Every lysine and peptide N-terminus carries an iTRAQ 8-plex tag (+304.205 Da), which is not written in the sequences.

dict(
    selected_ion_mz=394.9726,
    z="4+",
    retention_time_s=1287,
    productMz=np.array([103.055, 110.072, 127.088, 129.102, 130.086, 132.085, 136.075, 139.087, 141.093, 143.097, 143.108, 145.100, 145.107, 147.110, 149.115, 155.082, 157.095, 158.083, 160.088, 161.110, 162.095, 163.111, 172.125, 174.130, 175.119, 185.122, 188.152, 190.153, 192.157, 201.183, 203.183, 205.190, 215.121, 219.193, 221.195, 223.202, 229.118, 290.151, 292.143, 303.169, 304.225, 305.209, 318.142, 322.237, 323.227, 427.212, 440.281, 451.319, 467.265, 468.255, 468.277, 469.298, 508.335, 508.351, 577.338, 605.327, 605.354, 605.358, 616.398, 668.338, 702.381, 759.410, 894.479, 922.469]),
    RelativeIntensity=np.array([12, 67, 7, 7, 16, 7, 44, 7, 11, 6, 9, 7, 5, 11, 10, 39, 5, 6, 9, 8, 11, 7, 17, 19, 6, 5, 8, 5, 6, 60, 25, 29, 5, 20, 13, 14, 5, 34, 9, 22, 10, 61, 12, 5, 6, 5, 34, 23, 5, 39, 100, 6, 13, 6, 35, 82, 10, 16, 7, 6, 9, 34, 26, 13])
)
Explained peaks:
- 110.072: Imm-H
- 136.075: Imm-Y
- 155.082: internal-PG
- 303.169: b2++
- 305.209: cleaved tag
- 318.142: internal-PGY
- 440.281: a1
- 451.319: y1
- 468.277: b1
- 508.335: y2
- 577.338: a2
- 605.327: b2
- 702.381: b3
- 759.410: b4
- 894.479: a5
- 922.469: b5
Putative peptide: YHPGYFGK (prob. 99%)
Modifications: only the fixed ones; Chemical formula: C62[13C]14H109N17[15N]2O17; Theoretical neutral mass: 1575.8659 Da; Error: -2.9 ppm; Intensity explained: 52%; Bond coverage: 7 of 7; Source protein: Large ribosomal subunit protein uL15 (RPL27A, A0ABI7XEA1); Residues: 48-55; Measured neutral mass: 1575.861 Da

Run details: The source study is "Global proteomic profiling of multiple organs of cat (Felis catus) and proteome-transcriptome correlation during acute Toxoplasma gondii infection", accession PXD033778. The biological source of the sample is Felis catus. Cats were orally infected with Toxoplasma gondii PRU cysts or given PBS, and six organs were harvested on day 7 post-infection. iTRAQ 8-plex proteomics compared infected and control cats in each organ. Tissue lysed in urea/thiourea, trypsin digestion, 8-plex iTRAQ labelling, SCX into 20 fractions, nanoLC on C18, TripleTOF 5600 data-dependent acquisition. Sample conditions: time: 7 days post-infection. The digest was prepared with trypsin. Mass spectrometer used: TripleTOF 5600.